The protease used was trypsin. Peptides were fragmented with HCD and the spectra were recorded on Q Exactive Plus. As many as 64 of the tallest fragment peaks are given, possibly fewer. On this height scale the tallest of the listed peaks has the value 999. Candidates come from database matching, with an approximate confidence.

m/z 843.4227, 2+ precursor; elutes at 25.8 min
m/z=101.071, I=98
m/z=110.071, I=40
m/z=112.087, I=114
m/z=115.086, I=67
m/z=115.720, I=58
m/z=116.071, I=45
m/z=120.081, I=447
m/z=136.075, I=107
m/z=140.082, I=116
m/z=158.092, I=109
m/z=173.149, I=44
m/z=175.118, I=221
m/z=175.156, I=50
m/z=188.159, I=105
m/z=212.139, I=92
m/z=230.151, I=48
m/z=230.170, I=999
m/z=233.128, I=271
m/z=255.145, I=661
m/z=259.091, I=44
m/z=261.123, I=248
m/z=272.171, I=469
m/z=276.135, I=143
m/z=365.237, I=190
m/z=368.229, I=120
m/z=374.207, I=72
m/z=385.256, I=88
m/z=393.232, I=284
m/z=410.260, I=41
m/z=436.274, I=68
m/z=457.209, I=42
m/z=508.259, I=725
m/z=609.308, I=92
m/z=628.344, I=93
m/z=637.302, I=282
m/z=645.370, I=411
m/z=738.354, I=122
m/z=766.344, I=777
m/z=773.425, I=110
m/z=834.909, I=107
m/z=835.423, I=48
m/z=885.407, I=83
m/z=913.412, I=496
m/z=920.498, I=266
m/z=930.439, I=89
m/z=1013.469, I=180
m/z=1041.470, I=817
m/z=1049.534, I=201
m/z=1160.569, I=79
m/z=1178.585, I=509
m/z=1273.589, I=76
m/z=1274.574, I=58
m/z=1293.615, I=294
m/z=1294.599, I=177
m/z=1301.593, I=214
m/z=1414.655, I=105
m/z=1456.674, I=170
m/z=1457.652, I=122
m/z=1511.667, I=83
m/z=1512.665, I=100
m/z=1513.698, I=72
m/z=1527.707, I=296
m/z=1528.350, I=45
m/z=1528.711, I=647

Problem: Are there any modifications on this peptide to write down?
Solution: Yes, report a TMT 6/10/11-plex tag on the N-terminus.

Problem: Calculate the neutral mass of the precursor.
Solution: Taking the proton mass 1.00728 off the m/z and then multiplying by 2 gives 1684.831 Da.

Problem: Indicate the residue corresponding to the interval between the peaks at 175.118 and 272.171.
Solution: For a gap of 97.053, the match is proline (P), with residue mass 97.053.

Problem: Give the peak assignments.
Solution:
175.118: y1 +R
272.171: y2 +P
385.256: y3 +L
645.370: y5 +PY
773.425: y6 +Q
920.498: y7 +F
1049.534: y8 +E
1178.585: y9 +E
1293.615: y10 +D
393.232: b1 +[TMT6plex]-Y
508.259: b2 +D
637.302: b3 +E
766.344: b4 +E
913.412: b5 +F
1041.470: b6 +Q
1301.593: b8 +PY
158.092: y1-NH3
255.145: y2-NH3
368.229: y3-NH3
628.344: y5-NH3
1160.569: y9-H2O
365.237: a1
609.308: a3
738.354: a4
1013.469: a6
1273.589: a8
834.909: parent-NH3^2
233.128: internal PY-CO
259.091: internal EE
261.123: internal PY
276.135: internal FQ
374.207: internal PYL
101.071: imm(Q)
112.087: imm(R-NH3)
120.081: imm(F)
136.075: imm(Y)
230.170: intact tag

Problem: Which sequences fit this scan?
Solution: [TMT6plex]-YDEEFQPYLPR, 99%

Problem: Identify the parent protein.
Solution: Exportin-2 (CSE1L, A0A8V0ZVB3), residues 299 to 309.

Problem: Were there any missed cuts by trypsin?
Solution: Zero.

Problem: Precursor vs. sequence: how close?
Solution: m/z (calc) = 843.4223; error = +0.5 ppm.

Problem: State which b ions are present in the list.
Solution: b1, b2, b3, b4, b5, b6 and b8.